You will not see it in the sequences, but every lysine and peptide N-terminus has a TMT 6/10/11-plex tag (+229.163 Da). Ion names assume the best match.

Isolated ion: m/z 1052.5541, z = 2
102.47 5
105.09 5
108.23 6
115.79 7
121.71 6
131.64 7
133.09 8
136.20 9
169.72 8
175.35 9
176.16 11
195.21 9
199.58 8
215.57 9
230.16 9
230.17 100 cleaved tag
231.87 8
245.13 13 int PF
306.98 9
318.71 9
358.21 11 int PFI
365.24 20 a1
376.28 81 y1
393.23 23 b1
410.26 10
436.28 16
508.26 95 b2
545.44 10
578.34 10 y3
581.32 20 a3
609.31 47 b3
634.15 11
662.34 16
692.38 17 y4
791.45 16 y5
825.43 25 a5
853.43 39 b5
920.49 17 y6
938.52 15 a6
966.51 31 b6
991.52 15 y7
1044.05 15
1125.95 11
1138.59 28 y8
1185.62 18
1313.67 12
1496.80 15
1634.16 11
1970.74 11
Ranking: {"YDTPFIFAEVNSDK": 0.99}
Modified residues: only the fixed ones
Formula: C92[13C]8H148N18[15N]2O29
Calculated monoisotopic mass: 2103.0930 Da
Precursor mass error: +0.3 ppm
Measured neutral mass: 2103.094 Da
Order not fixed by the main ion series: P4-F5, S12-D13

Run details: The sample was sourced from Canis lupus familiaris. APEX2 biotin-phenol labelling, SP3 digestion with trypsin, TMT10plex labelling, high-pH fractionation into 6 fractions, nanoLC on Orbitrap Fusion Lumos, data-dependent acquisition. Proteins were subjected to digestion with trypsin. Which instrument? Orbitrap Fusion Lumos.